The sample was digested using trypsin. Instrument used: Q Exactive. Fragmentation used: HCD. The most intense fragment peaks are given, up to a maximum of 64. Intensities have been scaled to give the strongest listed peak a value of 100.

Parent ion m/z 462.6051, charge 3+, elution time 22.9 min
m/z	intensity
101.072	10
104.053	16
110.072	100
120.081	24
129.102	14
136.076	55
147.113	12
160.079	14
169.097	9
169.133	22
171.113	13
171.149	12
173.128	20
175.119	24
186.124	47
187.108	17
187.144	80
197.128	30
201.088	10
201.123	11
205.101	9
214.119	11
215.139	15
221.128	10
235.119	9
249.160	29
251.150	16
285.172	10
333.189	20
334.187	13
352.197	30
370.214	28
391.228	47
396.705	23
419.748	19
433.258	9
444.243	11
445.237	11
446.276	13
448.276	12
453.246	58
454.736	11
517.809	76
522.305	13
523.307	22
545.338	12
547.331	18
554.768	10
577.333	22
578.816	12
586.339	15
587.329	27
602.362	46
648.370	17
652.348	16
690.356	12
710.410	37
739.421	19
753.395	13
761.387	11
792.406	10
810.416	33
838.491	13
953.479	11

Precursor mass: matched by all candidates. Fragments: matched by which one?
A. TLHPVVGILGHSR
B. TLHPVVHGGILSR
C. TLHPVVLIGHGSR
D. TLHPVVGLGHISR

B fits best.

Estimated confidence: 99%
Annotation: 110.072 is imm. H; 187.144 is a_2; 517.809 is y_10^2; 391.228 is y_11^3; 602.362 is y_6; 197.128 is b_2-H2O; 352.197 is b_3; 370.214 is y_7^2; 175.119 is y_1; 577.333 is y_11-H2O^2; 419.748 is y_8^2; 739.421 is y_7; 215.139 is b_2; 586.339 is y_11^2; 334.187 is b_3-H2O; 838.491 is y_8; 545.338 is y_5; 433.258 is int(HPVV)